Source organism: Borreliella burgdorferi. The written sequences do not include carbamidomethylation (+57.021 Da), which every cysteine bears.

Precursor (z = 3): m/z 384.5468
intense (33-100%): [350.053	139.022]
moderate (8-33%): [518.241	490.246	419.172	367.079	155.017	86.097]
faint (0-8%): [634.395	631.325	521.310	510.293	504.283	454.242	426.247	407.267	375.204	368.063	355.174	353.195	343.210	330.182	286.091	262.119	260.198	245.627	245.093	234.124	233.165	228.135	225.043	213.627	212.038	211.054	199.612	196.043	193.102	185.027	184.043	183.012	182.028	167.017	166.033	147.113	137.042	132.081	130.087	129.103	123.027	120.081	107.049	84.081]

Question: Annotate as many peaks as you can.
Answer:
147.113,y1
260.198,y2
407.267,y3
521.310,y4
634.395,y5
419.172,b3
518.241,b4
631.325,b5
129.103,y1-H2O
130.087,y1-NH3
504.283,y4-NH3
355.174,b3-CH4SO
454.242,b4-CH4SO
490.246,a4
375.204,int INF
84.081,imm(K-NH3)
86.097,imm(L/I)
120.081,imm(F)

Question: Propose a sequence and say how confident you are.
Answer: M(ox)RDVINFIK
Conf.: very high, 99%

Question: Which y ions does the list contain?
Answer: y1, y2, y3, y4 and y5.

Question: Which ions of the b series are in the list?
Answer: b3, b4 and b5.

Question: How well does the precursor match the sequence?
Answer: We calculate m/z 384.5462, so the error is +1.5 ppm.